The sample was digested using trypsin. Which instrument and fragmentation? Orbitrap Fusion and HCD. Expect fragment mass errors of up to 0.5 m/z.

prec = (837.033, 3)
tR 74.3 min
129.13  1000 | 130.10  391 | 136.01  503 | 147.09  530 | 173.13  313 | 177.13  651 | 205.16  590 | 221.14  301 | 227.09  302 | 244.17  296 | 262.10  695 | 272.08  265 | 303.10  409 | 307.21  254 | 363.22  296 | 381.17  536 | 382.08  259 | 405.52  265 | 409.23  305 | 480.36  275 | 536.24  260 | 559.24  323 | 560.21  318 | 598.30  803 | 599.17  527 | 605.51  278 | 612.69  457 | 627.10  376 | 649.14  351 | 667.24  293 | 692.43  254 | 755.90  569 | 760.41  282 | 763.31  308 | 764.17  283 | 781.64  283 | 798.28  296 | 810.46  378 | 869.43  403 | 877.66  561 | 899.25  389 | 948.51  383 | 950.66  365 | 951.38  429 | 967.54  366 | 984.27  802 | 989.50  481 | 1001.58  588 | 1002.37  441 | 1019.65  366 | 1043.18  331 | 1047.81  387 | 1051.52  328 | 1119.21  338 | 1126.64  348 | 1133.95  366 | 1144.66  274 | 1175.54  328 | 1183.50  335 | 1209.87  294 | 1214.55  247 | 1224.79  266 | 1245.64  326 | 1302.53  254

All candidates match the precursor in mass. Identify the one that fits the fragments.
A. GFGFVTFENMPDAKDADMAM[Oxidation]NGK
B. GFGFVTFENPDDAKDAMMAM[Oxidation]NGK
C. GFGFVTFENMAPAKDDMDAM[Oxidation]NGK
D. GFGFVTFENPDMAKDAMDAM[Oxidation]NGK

B fits best. b and y ions matched: 10 for A, 15 for B, 9 for C and 9 for D.

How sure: 0.95
Other contenders: GFGFVTFENPDDAKDAMM[Oxidation]AMNGK [0.05]
Fragment ions (top candidate): 147.09 [y1], 536.24 [y5], 667.24 [y6], 798.28 [y7], 869.43 [y8], 984.27 [y9], 1183.50 [y11], 755.90 [y14^2], 877.66 [y16^2], 951.38 [y17^2], 1001.58 [y18^2], 205.16 [b2], 262.10 [b3], 409.23 [b4], 763.31 [b14^2], 129.13 [y1-H2O], 244.17 [b3-H2O], 177.13 [a2], 480.36 [a5], 1144.66 [b21-H2O^2 or y21-NH3^2]